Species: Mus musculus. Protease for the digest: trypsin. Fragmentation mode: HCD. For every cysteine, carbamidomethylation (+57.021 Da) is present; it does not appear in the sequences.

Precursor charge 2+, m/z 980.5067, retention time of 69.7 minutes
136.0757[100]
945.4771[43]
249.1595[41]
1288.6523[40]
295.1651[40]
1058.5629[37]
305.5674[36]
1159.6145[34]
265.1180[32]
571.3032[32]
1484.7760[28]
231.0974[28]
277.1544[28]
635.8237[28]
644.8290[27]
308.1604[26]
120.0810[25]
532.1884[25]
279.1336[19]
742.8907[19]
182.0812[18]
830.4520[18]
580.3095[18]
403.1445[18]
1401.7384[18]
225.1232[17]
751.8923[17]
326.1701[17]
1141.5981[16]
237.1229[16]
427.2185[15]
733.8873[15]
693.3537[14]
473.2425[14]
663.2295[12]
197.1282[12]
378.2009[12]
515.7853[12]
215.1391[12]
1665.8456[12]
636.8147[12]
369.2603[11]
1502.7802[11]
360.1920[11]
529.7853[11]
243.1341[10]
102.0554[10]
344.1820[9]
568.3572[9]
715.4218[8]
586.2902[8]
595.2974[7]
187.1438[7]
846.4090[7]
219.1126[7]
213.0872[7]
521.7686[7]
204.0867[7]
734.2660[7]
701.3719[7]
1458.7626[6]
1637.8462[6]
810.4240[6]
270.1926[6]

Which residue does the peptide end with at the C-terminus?
Y (tyrosine).

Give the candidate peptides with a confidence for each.
  VLRAGAFDDLTELTYLY [firm, 99%]

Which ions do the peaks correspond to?
y1 = 182.08, y2 = 295.17, b3 = 369.26, b6 = 568.36, b7 = 715.42, b8 = 830.45, b9 = 945.48, b9^2 = 473.24, b10 = 1058.56, b10^2 = 529.79, b11 = 1159.61, b11^2 = 580.31, b12 = 1288.65, b12^2 = 644.83, b13 = 1401.74, b13^2 = 701.37, b14 = 1502.78, b14^2 = 751.89, b15 = 1665.85, y2-H2O = 277.15, b11-H2O = 1141.60, b11-H2O^2 = 571.30, b12-H2O^2 = 635.82, b14-H2O = 1484.78, b14-H2O^2 = 742.89, a15 = 1637.85, int. LT-CO = 187.14, int. LT-H2O = 197.13, int. TE-H2O = 213.09, int. LT = 215.14, int. AF = 219.11, int. EL-H2O = 225.12, int. TE = 231.10, int. TY-CO = 237.12, int. EL = 243.13, int. TY = 265.12, int. LR = 270.19, int. LTE-H2O = 326.17, int. LTE = 344.18, int. LTY-H2O = 360.19, int. LTY = 378.20, imm. E = 102.06, imm. F = 120.08, imm. Y = 136.08

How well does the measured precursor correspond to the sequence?
Expected m/z 980.5067; deviation 0.0 ppm.

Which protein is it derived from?
Chondroadherin (Chad, O55226), residues 112 to 128.